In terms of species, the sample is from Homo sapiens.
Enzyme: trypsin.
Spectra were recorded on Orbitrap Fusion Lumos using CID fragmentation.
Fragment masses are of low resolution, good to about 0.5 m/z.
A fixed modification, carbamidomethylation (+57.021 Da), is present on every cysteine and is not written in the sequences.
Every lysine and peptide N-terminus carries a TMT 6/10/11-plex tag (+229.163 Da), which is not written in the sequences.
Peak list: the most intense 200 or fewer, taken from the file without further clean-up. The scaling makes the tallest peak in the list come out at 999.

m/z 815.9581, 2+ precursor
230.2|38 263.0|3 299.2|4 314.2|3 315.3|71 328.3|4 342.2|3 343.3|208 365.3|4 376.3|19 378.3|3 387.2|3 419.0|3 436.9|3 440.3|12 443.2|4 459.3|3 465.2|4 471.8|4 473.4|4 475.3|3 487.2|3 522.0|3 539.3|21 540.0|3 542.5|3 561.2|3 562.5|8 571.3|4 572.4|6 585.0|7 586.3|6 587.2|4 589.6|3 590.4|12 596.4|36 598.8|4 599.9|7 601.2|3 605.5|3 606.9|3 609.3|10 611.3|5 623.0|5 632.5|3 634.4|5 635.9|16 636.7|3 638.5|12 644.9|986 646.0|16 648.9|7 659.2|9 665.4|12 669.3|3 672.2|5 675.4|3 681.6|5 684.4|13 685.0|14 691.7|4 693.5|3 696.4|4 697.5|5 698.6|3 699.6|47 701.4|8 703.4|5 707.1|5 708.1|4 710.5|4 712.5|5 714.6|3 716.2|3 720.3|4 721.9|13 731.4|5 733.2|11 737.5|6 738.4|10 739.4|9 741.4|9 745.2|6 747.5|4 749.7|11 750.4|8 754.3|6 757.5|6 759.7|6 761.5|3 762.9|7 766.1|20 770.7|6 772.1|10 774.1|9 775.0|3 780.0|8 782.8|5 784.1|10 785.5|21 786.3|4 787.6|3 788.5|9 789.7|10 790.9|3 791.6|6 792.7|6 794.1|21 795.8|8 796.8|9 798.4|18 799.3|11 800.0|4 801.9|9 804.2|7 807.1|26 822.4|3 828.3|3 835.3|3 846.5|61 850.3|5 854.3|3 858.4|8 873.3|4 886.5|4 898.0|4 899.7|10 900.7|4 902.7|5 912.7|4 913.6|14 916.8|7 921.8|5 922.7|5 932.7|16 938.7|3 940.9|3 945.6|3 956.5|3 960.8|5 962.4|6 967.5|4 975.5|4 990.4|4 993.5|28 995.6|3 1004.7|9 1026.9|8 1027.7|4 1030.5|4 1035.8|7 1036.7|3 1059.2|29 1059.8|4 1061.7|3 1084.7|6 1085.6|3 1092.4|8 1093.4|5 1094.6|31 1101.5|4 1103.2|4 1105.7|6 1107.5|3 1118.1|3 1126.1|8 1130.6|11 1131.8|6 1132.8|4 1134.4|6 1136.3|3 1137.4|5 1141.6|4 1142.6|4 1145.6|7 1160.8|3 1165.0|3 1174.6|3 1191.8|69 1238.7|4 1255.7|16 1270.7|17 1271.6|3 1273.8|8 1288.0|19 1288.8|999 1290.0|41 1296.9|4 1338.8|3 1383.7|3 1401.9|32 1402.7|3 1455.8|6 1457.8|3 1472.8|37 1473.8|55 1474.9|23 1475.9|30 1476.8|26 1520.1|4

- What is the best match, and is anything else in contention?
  {"LPPTFFCYK": "near certain, 99%"}

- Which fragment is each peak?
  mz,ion
699.6,y3
846.5,y4
993.5,y5
1094.6,y6
1191.8,y7
596.4,y7++
1288.8,y8
644.9,y8++
343.3,b1
785.5,b5
315.3,a1
807.1,prec-H2O++
1290.0,y8 iso1

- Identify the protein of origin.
  E3 SUMO-protein ligase RanBP2 (RANBP2, P49792), residues 2653 to 2661.

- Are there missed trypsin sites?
  None were missed.